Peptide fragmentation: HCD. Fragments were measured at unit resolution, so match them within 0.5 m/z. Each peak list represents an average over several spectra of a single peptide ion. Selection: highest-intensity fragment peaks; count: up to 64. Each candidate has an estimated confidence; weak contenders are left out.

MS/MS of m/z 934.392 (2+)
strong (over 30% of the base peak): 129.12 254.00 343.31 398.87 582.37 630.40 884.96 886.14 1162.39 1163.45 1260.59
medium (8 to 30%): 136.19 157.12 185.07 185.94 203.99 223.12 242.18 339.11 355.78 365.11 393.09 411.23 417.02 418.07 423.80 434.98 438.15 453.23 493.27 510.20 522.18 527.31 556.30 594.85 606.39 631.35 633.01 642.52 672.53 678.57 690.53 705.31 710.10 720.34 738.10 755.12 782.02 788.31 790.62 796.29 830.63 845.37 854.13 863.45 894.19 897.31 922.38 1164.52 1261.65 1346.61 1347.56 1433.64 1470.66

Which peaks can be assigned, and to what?
136.19 Imm-Y
157.12 a_2 or y_1-H2O
185.07 b_2
254.00 b_3-H2O
417.02 b_4-H2O
453.23 y_3
522.18 b_5
630.40 y_11^2
788.31 y_6
845.37 y_7
1162.39 y_10
1163.45 y_10 13C
1346.61 y_12
1433.64 y_13

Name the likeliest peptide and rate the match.
SPSYSSPPGYGGYDDYR [near certain]

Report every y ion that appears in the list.
y3, y6, y7, y10, y11, y12 and y13.

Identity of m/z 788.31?
Peak m/z 788.31 -> y_6: the last 6 residues (GYDDYR), charge 1+.

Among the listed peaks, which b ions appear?
b2 and b5.